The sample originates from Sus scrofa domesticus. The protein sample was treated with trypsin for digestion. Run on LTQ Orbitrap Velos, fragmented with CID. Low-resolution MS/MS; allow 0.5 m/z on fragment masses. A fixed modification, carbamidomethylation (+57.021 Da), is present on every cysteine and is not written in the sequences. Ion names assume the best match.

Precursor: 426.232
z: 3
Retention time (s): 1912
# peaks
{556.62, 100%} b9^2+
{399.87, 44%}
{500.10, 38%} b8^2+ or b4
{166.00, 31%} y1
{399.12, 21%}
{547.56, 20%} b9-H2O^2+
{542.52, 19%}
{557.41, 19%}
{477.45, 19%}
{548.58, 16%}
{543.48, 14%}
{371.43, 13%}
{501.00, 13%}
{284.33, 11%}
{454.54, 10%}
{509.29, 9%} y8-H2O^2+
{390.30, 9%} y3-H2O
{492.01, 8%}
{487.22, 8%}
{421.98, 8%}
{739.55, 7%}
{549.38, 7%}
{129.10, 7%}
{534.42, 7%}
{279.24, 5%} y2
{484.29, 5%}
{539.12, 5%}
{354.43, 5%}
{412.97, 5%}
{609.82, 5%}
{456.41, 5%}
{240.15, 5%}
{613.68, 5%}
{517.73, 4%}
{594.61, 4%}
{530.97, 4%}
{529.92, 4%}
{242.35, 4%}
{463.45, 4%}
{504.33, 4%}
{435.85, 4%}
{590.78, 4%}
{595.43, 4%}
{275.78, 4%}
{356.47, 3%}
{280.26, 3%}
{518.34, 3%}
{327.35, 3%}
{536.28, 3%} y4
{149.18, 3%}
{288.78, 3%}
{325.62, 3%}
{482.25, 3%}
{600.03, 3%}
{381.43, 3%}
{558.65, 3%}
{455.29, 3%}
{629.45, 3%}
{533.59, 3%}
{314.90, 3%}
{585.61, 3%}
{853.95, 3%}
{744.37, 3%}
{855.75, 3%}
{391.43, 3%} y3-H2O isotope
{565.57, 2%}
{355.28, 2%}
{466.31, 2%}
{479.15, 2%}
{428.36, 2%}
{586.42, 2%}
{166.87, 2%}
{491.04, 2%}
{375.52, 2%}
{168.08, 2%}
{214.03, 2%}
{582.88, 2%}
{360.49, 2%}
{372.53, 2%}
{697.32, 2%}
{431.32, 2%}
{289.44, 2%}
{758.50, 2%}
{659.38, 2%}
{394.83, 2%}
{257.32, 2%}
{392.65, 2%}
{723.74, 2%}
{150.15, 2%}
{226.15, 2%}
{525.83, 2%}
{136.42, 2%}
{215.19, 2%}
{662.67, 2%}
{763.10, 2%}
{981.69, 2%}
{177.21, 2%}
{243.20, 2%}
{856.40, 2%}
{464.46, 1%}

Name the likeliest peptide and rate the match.
KLEEKIQELM[Oxidation] [firm]

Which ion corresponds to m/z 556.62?
For m/z 556.62, the assignment is b9^2+: the first 9 residues (KLEEKIQEL), charge 2+.

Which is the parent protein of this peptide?
Thioredoxin domain-containing protein 8 (TXNDC8, A0A8D0J108), residues 118 to 127.